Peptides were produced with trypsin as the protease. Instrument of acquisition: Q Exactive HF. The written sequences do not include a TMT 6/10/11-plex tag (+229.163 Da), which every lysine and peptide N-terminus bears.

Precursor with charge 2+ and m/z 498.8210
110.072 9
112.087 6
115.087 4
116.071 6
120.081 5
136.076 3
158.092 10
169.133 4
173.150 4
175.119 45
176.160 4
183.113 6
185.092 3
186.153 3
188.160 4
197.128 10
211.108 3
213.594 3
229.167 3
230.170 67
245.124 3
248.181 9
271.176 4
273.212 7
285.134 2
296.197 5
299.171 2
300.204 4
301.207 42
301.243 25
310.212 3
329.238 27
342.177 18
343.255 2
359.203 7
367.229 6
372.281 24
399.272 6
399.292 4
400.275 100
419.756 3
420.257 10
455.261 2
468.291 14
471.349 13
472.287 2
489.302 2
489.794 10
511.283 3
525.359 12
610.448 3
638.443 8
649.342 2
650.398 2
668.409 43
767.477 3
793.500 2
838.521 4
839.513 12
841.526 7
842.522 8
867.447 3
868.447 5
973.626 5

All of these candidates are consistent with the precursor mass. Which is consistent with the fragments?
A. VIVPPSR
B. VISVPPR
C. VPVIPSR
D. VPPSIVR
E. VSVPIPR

C: VPVIPSR. Looking at matched b and y ions, we get 5 for A, 4 for B, 7 for C, 3 for D and 3 for E.

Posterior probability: 0.99
Marked peaks: 230.170: whole tag, 175.119: y1, 668.409: y6, 329.238: b1, 301.243: a1, 342.177: y3-NH3, 525.359: b3, 158.092: y1-NH3, 638.443: b4, 359.203: y3, 112.087: imm R-NH3, 310.212: int. PVI, 245.124: y2-NH3, 610.448: a4, 472.287: y4, 455.261: y4-NH3, 650.398: y6-H2O